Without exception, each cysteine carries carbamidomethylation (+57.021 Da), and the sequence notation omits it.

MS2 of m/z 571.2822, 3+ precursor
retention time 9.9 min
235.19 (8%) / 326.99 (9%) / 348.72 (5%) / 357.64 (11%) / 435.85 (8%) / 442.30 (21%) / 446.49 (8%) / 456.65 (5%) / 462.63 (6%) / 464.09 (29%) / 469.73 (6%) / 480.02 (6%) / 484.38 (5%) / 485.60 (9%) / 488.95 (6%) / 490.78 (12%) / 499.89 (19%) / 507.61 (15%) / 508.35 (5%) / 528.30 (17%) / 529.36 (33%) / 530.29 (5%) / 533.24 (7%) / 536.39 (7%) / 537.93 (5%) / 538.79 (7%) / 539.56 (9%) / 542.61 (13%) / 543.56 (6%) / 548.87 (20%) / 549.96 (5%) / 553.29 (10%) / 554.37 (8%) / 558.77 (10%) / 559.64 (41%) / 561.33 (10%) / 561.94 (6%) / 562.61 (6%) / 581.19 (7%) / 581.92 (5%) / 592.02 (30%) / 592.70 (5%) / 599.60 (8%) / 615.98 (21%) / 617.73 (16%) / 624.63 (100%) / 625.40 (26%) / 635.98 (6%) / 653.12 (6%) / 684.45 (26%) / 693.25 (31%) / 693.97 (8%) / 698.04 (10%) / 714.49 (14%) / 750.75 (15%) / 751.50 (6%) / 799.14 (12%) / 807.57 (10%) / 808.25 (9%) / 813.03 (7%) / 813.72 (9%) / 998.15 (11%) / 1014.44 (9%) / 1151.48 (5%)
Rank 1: PNDHPHGGGEGKSPIGR
Chance of being right: 99%
Chemical formula: C71H110N26O24
Error: +3.6 ppm
Cleavages seen: 10 of 16
Observed mass: 1710.825 Da
Termini: one end was not made by the enzyme
Order taken from the database: G7-E10, P14-R17
Peak annotations:
235.19 (8%) <?> / 326.99 (9%) <b(3)+> / 348.72 (5%) <?> / 357.64 (11%) <y(7)++> / 435.85 (8%) <?> / 442.30 (21%) <y(4)+> / 446.49 (8%) <?> / 456.65 (5%) <?> / 462.63 (6%) <?> / 464.09 (29%) <b(4)+> / 469.73 (6%) <?> / 480.02 (6%) <?> / 484.38 (5%) <?> / 485.60 (9%) <?> / 488.95 (6%) <?> / 490.78 (12%) <b(10)-H2O++> / 499.89 (19%) <b(10)++> / 507.61 (15%) <?> / 508.35 (5%) <?> / 528.30 (17%) <b(11)++> / 529.36 (33%) <y(5)+> / 530.29 (5%) <y(5)+ isotope> / 533.24 (7%) <?> / 536.39 (7%) <?> / 537.93 (5%) <?> / 538.79 (7%) <?> / 539.56 (9%) <?> / 542.61 (13%) <?> / 543.56 (6%) <?> / 548.87 (20%) <?> / 549.96 (5%) <?> / 553.29 (10%) <?> / 554.37 (8%) <?> / 558.77 (10%) <?> / 559.64 (41%) <?> / 561.33 (10%) <b(5)+> / 561.94 (6%) <?> / 562.61 (6%) <?> / 581.19 (7%) <?> / 581.92 (5%) <?> / 592.02 (30%) <b(12)++> / 592.70 (5%) <?> / 599.60 (8%) <?> / 615.98 (21%) <y(13)-H2O++> / 617.73 (16%) <?> / 624.63 (100%) <y(13)++> / 625.40 (26%) <?> / 635.98 (6%) <b(13)++> / 653.12 (6%) <?> / 684.45 (26%) <b(14)++ or y(14)-H2O++> / 693.25 (31%) <y(14)++> / 693.97 (8%) <?> / 698.04 (10%) <?> / 714.49 (14%) <y(7)+> / 750.75 (15%) <y(15)++> / 751.50 (6%) <?> / 799.14 (12%) <y(16)-H2O++> / 807.57 (10%) <?> / 808.25 (9%) <y(16)++> / 813.03 (7%) <?> / 813.72 (9%) <?> / 998.15 (11%) <?> / 1014.44 (9%) <y(11)+> / 1151.48 (5%) <y(12)+>

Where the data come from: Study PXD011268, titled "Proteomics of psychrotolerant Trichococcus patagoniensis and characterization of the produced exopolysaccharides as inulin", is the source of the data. The sample was taken from Trichococcus patagoniensis. Sample details: strain: DSM 18806T; material: cells; treatment: growth at 0 °C; extract: French press lysate, in-gel tryptic digest; fraction: gel slice c. Protease for the digest: trypsin. Measured on LTQ Orbitrap (CID). Fragments were measured at unit resolution, so match them within 0.5 m/z.